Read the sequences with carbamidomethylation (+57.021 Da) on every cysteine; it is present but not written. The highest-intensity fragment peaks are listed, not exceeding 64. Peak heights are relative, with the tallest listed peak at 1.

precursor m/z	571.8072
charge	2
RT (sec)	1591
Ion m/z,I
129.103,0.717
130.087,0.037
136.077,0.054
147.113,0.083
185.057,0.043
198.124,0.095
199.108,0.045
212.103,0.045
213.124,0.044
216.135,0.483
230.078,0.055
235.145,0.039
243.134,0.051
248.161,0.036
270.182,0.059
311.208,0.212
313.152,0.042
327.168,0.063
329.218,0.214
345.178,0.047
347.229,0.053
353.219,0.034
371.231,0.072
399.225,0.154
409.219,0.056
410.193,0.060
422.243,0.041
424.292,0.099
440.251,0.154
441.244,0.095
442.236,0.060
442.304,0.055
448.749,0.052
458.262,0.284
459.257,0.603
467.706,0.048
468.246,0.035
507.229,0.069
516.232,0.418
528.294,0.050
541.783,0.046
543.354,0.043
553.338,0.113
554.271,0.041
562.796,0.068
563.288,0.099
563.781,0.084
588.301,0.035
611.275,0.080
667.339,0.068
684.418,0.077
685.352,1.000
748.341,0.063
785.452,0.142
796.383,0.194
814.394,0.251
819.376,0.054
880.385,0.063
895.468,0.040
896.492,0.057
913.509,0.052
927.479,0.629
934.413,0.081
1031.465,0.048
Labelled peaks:
mz,ion
147.11,y1
248.16,y2
459.26,y4
588.30,y5
685.35,y6
814.39,y7
927.48,y8
528.29,y9++
216.14,b2
329.22,b3
458.26,b4
129.10,y1-H2O
130.09,y1-NH3
345.18,y3-NH3
441.24,y4-H2O
796.38,y7-H2O
198.12,b2-H2O
199.11,b2-NH3
311.21,b3-H2O
440.25,b4-H2O
563.29,precursor-NH3++
212.10,int PN
243.13,int LE
313.15,int PNT
353.22,int KLE-H2O
371.23,int KLE
Peptide: SKLEPEPNTK (high, 99%)
Modifications: none
Chemical formula: C49H83N13O18
Bond coverage: 8 of 9
Organism: Homo sapiens

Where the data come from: The sample was sourced from Homo sapiens. Acquired with HCD fragmentation.